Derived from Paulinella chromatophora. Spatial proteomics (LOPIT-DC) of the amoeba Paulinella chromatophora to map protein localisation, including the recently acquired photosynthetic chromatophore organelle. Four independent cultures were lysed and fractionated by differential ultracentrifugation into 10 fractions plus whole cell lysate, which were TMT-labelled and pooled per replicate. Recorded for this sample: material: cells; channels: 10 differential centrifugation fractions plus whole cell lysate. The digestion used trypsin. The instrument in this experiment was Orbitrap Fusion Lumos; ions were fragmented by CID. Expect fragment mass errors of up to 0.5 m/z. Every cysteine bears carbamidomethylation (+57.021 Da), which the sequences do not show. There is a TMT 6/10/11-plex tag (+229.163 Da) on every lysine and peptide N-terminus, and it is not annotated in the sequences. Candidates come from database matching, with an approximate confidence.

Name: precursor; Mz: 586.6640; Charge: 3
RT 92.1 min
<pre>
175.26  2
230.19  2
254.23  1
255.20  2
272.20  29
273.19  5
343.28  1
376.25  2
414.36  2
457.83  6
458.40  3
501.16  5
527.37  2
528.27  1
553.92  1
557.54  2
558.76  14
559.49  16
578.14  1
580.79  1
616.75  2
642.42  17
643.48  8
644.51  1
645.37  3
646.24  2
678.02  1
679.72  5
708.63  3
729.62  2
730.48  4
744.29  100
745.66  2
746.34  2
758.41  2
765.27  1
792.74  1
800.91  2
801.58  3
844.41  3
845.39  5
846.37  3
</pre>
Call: IAIN[Deamidated]SDRLPFEPR - very strong, 99%
Error: +1.5 ppm
Share of listed intensity explained: 71%
Bond coverage: 7 of 12
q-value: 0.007
From protein: Putative inner membrane protein translocase component YidC (PCC_0728, B1X5C4)
Location: 367-379
Neutral mass: 1756.970 Da
Fragment assignments:
y2-NH3	255.20
y2	272.20
y7 2+	457.83
b3	527.37
b8 2+	557.54
y9 2+	558.76
b4	642.42
b4 13C	643.48
y5	645.37
y12 2+	708.63
b11 2+	744.29
y6	758.41
b6	844.41